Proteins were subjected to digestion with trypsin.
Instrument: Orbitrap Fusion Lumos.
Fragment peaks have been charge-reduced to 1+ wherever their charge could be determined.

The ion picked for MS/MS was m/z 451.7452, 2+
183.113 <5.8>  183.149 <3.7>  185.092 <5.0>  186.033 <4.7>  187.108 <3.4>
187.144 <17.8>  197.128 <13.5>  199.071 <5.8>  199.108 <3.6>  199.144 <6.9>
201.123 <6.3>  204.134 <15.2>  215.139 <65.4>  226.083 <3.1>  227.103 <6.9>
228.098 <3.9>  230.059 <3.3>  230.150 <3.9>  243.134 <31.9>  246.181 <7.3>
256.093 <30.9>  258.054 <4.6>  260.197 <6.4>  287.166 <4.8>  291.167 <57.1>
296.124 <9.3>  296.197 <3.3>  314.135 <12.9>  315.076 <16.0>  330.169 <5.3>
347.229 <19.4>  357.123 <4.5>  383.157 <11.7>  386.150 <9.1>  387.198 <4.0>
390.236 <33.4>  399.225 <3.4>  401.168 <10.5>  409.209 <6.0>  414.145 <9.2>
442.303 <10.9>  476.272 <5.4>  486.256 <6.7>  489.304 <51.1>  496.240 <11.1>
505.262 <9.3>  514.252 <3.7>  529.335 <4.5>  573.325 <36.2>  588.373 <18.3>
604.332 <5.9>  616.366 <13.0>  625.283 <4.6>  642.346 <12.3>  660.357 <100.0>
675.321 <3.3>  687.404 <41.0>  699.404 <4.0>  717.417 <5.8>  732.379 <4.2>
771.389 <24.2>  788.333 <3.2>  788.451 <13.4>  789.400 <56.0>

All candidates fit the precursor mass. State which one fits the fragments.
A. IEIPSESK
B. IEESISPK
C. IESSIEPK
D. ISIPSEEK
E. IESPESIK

Choice E, IESPESIK.

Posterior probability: 0.99
Annotation: 260.197: y2, 347.229: y3, 476.272: y4, 573.325: y5, 287.166: y5++, 660.357: y6, 789.400: y7, 243.134: b2, 330.169: b3, 642.346: y6-H2O, 771.389: y7-H2O, 409.209: b4-H2O, 625.283: b6-H2O, 215.139: a2, 183.113: int. SI-H2O, 185.092: int. SP, 199.108: int. PE-CO, 201.123: int. SI, 227.103: int. PE, 296.124: int. ESP-H2O, 314.135: int. ESP, 401.168: int. SPES